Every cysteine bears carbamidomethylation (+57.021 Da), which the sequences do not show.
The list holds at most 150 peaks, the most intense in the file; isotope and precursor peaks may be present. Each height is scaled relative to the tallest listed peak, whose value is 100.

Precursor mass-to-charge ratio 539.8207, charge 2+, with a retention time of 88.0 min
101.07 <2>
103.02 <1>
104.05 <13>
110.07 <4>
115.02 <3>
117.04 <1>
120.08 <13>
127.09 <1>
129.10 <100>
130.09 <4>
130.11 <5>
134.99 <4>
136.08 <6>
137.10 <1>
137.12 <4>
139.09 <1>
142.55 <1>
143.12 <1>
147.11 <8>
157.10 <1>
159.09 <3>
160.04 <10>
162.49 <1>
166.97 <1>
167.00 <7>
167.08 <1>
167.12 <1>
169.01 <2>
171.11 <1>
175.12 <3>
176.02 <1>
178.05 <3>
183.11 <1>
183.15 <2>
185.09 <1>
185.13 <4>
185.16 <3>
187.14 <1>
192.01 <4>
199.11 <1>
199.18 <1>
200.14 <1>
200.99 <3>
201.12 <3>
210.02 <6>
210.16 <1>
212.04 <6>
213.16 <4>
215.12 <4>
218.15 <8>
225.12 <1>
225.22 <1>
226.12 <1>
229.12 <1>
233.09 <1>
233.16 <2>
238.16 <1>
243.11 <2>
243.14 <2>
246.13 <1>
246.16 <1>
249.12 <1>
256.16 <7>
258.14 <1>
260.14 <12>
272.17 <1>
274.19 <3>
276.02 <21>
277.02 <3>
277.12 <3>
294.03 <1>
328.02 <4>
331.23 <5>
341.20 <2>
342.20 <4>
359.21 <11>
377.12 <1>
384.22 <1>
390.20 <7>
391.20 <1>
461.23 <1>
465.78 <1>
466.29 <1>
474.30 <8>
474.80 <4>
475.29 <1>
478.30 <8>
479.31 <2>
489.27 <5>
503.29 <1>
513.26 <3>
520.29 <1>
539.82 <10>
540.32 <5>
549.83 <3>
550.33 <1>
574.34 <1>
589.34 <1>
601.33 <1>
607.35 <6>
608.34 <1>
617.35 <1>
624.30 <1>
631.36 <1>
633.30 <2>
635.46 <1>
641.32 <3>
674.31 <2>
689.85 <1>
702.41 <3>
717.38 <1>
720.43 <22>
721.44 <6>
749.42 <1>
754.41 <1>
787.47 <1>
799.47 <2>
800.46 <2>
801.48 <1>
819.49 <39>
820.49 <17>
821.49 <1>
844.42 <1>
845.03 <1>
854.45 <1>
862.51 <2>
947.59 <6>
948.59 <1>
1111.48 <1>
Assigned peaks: 147.11: y1 +K, 218.15: y2 +A, 331.23: y3 +L, 478.30: y4 +F, 607.35: y5 +E, 720.43: y6 +L, 819.49: y7 +V, 947.59: y8 +K, 474.30: y8++, 260.14: b2 +MK, 359.21: b3 +V, 601.33: b5 +LE, 129.10: y1-H2O, 130.09: y1-NH3, 200.14: y2-H2O, 201.12: y2-NH3, 589.34: y5-H2O, 801.48: y7-H2O, 465.78: y8-NH3++, 243.11: b2-NH3, 341.20: b3-H2O, 539.82: p++, 342.20: int(VLE), 390.20: int(LEF), 489.27: int(VLEF), 503.29: int(LEFL), 104.05: immonium M, 120.08: immonium F, 130.11: y1-H2O iso1, 391.20: int(LEF) iso1, 474.80: y8++ iso1, 479.31: y4 iso1, 540.32: p++ iso1, 608.34: y5 iso1, 721.44: y6 iso1, 820.49: y7 iso1
Candidates, best first:
1) MKVLEFLAK (prob. 99%)
Mods: none; Molecular formula: C51H87N11O12S; Mass error: +1.1 ppm; Intensity explained: 62%; Cleavages seen: 8 of 8

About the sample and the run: Organism of origin: Homo sapiens. The proteins underwent trypsin digestion. Fragmentation mode: HCD.